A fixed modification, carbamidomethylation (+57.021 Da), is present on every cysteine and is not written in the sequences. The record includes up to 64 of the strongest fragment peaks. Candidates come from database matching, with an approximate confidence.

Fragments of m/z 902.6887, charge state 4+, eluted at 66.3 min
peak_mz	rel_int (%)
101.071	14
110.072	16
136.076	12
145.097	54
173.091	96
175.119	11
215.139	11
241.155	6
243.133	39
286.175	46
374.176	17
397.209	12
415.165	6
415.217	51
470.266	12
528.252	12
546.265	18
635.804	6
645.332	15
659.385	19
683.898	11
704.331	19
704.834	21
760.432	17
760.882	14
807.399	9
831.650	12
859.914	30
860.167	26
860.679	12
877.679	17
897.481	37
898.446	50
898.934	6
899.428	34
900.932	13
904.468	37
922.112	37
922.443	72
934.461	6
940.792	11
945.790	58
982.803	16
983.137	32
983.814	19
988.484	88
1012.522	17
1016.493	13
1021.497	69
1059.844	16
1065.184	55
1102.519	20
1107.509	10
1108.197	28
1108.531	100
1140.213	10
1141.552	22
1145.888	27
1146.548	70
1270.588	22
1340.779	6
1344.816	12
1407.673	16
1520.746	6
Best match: TALEMVQAAGTDRHCVTFVLHEEDHTLGNSLR
Match confidence: very high
PTMs: only the fixed ones; Calculated monoisotopic mass: 3606.7307 Da; Explained intensity: 73%; Bond coverage: 21 of 31; Source protein: DNA-directed RNA polymerases I and III subunit RPAC2 (POLR1D, P0DPB6); Protein positions: 25-56; Precursor neutral mass: 3606.726 Da
Explained peaks: immonium Q = 101.071 | immonium H = 110.072 | a2 = 145.097 | b2 = 173.091 | y1 = 175.119 | internal TL = 215.139 | internal LE = 243.133 | b3 = 286.175 | internal LEM = 374.176 | b4-H2O = 397.209 | b4 = 415.217 | b5-H2O = 528.252 | b5 = 546.265 | y11^2 = 635.804 | b6 = 645.332 | y6 = 659.385 | y12^2 = 704.331 | y12^2 iso1 = 704.834 | y7 = 760.432 | y13^2 = 760.882 | y20^3 = 807.399 | y8 = 897.481 | y23^3 = 898.446 | y24^3 = 922.112 | y24^3 iso1 = 922.443 | y16^2 = 934.461 | y25^3 = 945.790 | y26^3 = 988.484 | y9 = 1012.522 | b27^3 = 1021.497 | y28^3 = 1065.184 | b30^3 = 1107.509 | y29^3 = 1108.197 | y29^3 iso1 = 1108.531 | y10 = 1141.552 | y30^3 = 1145.888 | y11 = 1270.588 | y12 = 1407.673 | y13 = 1520.746

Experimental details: Organism(s): Homo sapiens. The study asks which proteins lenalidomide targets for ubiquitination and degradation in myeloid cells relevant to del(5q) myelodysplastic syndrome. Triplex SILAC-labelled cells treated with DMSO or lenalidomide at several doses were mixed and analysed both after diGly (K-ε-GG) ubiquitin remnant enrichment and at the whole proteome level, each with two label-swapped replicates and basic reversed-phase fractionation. Sample conditions: extract: whole proteome; method: triplex SILAC (light/medium/heavy), basic reversed-phase fractionation, Q Exactive; silac mix: light lenalidomide 1 uM, medium lenalidomide 10 uM, heavy DMSO; fraction: 11. Enzymatic digestion was performed using trypsin. Peptides were fragmented with HCD.